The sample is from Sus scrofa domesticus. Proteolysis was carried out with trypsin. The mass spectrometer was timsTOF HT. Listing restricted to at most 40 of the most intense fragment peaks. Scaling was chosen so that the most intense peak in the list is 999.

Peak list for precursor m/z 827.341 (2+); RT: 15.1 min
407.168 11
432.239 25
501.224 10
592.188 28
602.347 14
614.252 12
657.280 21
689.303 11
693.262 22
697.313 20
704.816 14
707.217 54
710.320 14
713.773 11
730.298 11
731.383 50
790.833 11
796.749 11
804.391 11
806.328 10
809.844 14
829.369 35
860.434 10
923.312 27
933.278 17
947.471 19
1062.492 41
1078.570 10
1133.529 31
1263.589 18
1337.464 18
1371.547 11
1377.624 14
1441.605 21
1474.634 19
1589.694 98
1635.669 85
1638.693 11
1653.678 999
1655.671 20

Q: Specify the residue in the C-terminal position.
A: G (glycine).

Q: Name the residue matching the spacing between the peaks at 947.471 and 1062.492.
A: The gap is 115.021, which matches aspartate (D), residue mass 115.027.

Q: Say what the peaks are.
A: y_4+ at 432.239, y_6+ +GL at 602.347, y_7+ +E at 731.383, y_8+ +E at 860.434, y_9+ +S at 947.471, y_10+ +D at 1062.492, y_11+ +A at 1133.529, y_13++ +DE at 689.303, b_5+ at 592.188, b_6+ +D at 707.217, b_12+ at 1337.464, precursor+ at 1653.678

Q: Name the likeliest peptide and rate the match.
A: M[+15.9949]EDEADSEEGLDLKG (99%)

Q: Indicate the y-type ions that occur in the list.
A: y4, y6, y7, y8, y9, y10, y11 and y13.

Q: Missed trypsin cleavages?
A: 1 found, after K14.